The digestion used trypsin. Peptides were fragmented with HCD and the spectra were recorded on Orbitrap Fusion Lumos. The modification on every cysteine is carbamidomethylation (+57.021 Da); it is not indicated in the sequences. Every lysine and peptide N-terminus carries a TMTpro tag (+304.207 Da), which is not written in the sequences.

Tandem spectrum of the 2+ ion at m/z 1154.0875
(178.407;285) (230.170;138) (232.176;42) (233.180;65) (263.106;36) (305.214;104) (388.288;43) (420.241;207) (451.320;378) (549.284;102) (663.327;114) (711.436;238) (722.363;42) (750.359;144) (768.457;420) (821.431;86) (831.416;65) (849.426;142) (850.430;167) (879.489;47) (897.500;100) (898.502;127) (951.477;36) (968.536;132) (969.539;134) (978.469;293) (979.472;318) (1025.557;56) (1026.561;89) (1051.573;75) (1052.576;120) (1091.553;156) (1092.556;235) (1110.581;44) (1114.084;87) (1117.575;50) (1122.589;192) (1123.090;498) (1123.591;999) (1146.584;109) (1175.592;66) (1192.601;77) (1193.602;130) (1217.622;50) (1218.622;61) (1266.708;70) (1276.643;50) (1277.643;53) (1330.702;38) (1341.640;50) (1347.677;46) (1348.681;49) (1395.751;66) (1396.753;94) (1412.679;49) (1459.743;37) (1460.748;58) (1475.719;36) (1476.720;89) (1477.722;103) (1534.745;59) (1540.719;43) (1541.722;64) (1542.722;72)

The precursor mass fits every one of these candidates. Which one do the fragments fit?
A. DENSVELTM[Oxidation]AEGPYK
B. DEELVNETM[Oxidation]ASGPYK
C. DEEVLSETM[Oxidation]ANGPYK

Choice A (DENSVELTM[Oxidation]AEGPYK). The b and y ion matches total 13 for A, 5 for B and 5 for C.

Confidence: 99%
Ions assigned:
| m/z | ion |
|---|---|
| 305.214 | tag ion |
| 420.241 | b1 |
| 451.320 | y1 |
| 549.284 | b2 |
| 663.327 | b3 |
| 711.436 | y3 |
| 722.363 | a4 |
| 750.359 | b4 |
| 768.457 | y4 |
| 821.431 | a5 |
| 831.416 | b5-H2O |
| 849.426 | b5 |
| 879.489 | y5-H2O |
| 897.500 | y5 |
| 968.536 | y6 |
| 969.539 | y6 M+1 |
| 978.469 | b6 |
| 979.472 | b6 M+1 |
| 1051.573 | y7-CH4SO |
| 1091.553 | b7 |
| 1192.601 | b8 |
| 1475.719 | b11-CH4SO |